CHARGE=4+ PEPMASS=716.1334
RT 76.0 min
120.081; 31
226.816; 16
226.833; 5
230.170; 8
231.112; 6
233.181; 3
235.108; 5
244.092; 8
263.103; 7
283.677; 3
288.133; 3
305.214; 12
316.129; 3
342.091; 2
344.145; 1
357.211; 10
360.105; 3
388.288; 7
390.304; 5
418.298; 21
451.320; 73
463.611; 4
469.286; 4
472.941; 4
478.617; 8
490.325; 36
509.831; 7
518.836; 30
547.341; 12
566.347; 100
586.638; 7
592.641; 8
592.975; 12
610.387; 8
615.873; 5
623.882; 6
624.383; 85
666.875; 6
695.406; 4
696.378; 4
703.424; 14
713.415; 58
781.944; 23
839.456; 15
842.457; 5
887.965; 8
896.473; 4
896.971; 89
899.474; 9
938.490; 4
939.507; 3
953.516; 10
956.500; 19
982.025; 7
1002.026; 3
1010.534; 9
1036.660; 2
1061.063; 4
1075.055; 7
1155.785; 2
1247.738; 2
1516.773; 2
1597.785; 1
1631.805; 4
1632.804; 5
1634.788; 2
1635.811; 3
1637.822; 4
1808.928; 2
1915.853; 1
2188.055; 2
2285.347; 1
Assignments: 451.320 y1; 566.347 y2; 283.677 y2 2+; 713.415 y3; 357.211 y3 2+; 842.457 y4; 899.474 y5; 956.500 y6; 418.298 b1; 547.341 b2; 490.325 b3 2+; 1036.660 b4; 518.836 b4 2+; 624.383 b6 2+; 781.944 b8 2+; 839.456 b9 2+; 896.971 b10 2+; 953.516 b11 2+; 982.025 b12 2+; 1010.534 b13 2+; 1075.055 b14 2+; 695.406 y3-H2O; 938.490 y6-H2O; 509.831 b4-H2O 2+; 615.873 b6-NH3 2+; 887.965 b10-H2O 2+; 1002.026 b13-NH3 2+; 390.304 a1; 235.108 int. FD-CO; 244.092 int. GGE; 263.103 int. FD; 288.133 int. WE-CO; 316.129 int. WE; 342.091 int. EDD-H2O; 344.145 int. DDL; 360.105 int. EDD; 120.081 imm(F); 305.214 intact tag
Match: [TMTpro]-IEK[TMTpro]GPNWEDDLGGEFDK[TMTpro]
Est. probability: 0.99
Calculated mass: 2860.5065 Da; Precursor mass error: -0.7 ppm; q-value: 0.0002; Measured neutral mass: 2860.504 Da

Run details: Peptides were generated by digestion with trypsin. Note that the instrument was Orbitrap Fusion Lumos.